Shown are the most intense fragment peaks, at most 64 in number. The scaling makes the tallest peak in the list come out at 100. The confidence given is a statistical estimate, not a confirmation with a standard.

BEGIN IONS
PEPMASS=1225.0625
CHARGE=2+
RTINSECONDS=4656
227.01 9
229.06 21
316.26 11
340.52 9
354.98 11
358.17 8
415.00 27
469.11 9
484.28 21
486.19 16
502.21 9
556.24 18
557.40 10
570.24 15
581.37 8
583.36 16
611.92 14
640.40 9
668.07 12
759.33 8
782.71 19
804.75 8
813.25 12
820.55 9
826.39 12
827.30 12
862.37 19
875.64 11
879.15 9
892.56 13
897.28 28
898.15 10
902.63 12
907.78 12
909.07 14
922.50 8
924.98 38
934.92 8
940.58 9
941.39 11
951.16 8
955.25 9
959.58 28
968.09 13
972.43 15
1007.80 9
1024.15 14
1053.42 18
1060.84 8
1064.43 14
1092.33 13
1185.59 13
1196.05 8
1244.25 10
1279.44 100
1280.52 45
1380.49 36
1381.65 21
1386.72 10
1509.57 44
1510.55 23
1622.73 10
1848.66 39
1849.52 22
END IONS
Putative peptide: VEEGVSPEIETPEGVDNSFMQR (near certain)
Modifications: none | Molecular formula: C103H161N27O40S | Theoretical neutral mass: 2448.1115 Da | Mass error: -0.4 ppm | Bond coverage: 11 of 21 | Protein: Protein GrpE (grpE, D6GR86) | Protein positions: 27-48 | Taxon: Filifactor alocis
Fragment ions:
581.37 → y4
897.28 → y7
1053.42 → y9
1279.44 → y11
640.40 → y11^2+
1380.49 → y12
1509.57 → y13
1622.73 → y14
1848.66 → y16
924.98 → y16^2+
229.06 → b2
358.17 → b3
415.00 → b4
827.30 → b8
934.92 → b18^2+
922.50 → b9-H2O
486.19 → a5
898.15 → y7 isotope
1280.52 → y11 isotope
1381.65 → y12 isotope
1510.55 → y13 isotope
1849.52 → y16 isotope

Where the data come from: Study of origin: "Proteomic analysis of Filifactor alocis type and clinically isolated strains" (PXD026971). Organism: Filifactor alocis. Experimental condition: material: cells; medium: fastidious anaerobe agar; time: 3 days; extract: tryptic digest (PreOmics iST). Protease: trypsin. MS/MS on Orbitrap Fusion, fragmentation by HCD. The fragment scans are low resolution (about ±0.5 m/z).